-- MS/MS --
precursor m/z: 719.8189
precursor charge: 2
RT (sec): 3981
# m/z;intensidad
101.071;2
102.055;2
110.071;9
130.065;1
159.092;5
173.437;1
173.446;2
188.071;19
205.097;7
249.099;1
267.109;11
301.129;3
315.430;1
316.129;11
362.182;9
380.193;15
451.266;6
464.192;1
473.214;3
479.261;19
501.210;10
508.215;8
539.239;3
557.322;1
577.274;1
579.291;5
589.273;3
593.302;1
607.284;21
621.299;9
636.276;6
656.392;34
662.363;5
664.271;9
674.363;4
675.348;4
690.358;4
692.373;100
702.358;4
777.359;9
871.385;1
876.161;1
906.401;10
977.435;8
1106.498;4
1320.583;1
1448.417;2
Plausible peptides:
1. AEYHYLEAQEW [very high, 99%]
Modifications: none
Formula: C67H87N15O21
Calculated mass: 1437.6201 Da
Precursor error: +2.2 ppm
Share of listed intensity explained: 22%
Cleavages seen: 6 of 10
Species: Homo sapiens
Order not shown by the fragments: A1-H4, Q9-E10
Fragment assignments: y2-H2O at 316.129, b4 at 501.210, b7 at 906.401, b5 at 664.271, b6 at 777.359, Imm-H at 110.071, b8 at 977.435, y1 at 205.097, a5 at 636.276, Imm-W at 159.092, a4 at 473.214, Imm-E at 102.055, Imm-Q at 101.071

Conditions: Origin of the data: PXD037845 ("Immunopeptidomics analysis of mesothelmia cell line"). The material is from Homo sapiens. No digest: the peptides were measured without adding a protease. Instrument | Orbitrap Fusion.